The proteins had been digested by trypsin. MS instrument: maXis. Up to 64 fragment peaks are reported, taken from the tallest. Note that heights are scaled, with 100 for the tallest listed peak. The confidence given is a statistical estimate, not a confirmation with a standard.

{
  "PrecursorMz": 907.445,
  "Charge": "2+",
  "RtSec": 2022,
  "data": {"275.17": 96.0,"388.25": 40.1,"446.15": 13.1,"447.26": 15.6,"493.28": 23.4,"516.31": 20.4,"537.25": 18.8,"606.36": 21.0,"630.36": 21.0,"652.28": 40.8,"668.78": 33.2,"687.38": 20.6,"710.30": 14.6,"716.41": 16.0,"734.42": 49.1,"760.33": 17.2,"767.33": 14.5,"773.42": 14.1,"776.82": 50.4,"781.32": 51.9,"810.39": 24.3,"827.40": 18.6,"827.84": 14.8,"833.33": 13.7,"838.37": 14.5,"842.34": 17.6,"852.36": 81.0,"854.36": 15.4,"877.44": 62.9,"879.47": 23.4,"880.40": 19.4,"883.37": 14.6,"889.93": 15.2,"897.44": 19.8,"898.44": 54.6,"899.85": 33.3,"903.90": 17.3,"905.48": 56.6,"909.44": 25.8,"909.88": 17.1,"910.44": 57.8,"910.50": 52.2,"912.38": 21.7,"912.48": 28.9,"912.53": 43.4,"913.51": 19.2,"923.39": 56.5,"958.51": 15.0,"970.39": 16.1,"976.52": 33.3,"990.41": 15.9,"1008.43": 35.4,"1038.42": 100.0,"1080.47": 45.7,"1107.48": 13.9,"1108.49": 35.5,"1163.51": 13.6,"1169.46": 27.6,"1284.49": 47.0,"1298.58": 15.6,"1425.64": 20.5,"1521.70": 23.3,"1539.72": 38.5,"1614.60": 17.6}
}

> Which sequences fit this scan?
EILHIQGGQC[Trioxidation]GNQIGAK, probability 90%

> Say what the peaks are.
275.17 (y3) | 388.25 (y4) | 493.28 (b4) | 516.31 (y5) | 606.36 (b5) | 630.36 (y6) | 687.38 (y7) | 716.41 (b6-H2O) | 734.42 (b6) | 773.42 (b7-H2O) | 838.37 (y8) | 898.44 (p-H2O²⁺) | 958.51 (b9-H2O) | 976.52 (b9) | 1080.47 (y11) | 1298.58 (b12) | 1521.70 (b14-H2O) | 1539.72 (b14)